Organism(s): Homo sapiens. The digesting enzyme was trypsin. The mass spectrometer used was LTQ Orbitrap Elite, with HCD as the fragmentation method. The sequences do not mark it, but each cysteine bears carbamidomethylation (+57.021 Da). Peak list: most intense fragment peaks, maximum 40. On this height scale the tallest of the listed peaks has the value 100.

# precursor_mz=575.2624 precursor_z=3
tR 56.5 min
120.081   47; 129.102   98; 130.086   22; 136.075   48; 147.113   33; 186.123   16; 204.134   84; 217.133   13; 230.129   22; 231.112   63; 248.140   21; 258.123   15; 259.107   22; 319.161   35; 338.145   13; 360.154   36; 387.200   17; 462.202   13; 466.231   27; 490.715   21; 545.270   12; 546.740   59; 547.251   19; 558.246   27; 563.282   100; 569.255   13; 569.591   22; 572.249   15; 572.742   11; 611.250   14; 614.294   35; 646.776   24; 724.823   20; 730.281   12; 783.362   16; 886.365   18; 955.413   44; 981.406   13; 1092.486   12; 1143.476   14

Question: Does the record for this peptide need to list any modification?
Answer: No modifications to list.

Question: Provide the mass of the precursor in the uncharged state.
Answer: The expression (m/z − 1.00728) × 3 evaluates to 1722.765 Da.

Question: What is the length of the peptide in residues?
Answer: A total of 16 residues.

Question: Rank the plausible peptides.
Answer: QFGVAEHGDGYPFDGK
Chance of being right: 99%

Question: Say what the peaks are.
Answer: 147.113: y(1); 204.134: y(2); 319.161: y(3); 466.231: y(4); 563.282: y(5); 783.362: y(7); 955.413: y(9); 1092.486: y(10); 546.740: y(10) 2+; 646.776: y(12) 2+; 724.823: y(14) 2+; 129.102: y(1)-H2O; 130.086: y(1)-NH3; 186.123: y(2)-H2O; 545.270: y(5)-H2O; 258.123: b(2)-H2O; 259.107: b(2)-NH3; 614.294: b(6)-H2O; 462.202: b(9)-H2O 2+; 981.406: b(10)-NH3; 490.715: b(10)-H2O 2+; 1143.476: b(11)-H2O; 572.249: b(11)-H2O 2+; 572.742: b(11)-NH3 2+; 248.140: a(2); 569.255: precursor-H2O 3+; 569.591: precursor-NH3 3+; 338.145: internal-AEH; 360.154: internal-PFD; 120.081: immonium F; 136.075: immonium Y

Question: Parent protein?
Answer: Matrix metalloproteinase-9 (MMP9, P14780), residues 169 to 184.

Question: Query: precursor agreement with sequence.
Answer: Computed m/z 575.2619, giving +0.9 ppm error.

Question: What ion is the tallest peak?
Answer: m/z 563.282 is labelled y(5), which refers to the last 5 residues (PFDGK), charge 1+.